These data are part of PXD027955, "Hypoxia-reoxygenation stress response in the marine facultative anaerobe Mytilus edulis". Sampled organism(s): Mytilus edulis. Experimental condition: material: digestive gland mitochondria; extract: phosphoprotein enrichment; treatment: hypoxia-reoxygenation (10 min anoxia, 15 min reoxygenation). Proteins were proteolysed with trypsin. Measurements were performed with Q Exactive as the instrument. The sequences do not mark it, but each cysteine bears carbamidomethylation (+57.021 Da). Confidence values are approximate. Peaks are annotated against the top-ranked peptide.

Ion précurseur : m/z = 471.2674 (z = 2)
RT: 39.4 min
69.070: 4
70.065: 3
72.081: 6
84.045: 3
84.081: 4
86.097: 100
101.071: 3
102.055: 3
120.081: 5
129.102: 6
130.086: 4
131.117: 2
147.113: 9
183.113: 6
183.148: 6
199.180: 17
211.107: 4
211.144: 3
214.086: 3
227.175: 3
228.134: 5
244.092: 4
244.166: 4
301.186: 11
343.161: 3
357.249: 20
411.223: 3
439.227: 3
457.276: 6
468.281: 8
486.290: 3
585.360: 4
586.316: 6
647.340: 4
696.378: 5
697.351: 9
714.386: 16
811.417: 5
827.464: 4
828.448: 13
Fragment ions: {"y1 +K": 147.113, "y3 +PI": 357.249, "y4 +E": 486.290, "y5 +V": 585.360, "y7 +NE": 828.448, "b2 +IN": 228.134, "y1-H2O": 129.102, "y1-NH3": 130.086, "y4-H2O": 468.281, "y7-NH3": 811.417, "b2-NH3": 211.107, "int PI-CO": 183.148, "int PI": 211.144, "int NE": 244.092, "int NEV": 343.161, "immonium P": 70.065, "immonium V": 72.081, "immonium E-H2O": 84.045, "immonium K-NH3": 84.081, "immonium L/I": 86.097, "immonium E": 102.055}
Ranking:
  INEVEPIK - secure, 99%
Chemical formula: C42H72N10O14 | Monoisotopic mass: 940.5229 Da | Cleavages seen: 6 of 7 | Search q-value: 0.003 | Protein match: Glucosidase II subunit alpha (MEDL_10364, A0A8S3QER1) | Protein positions: 96-103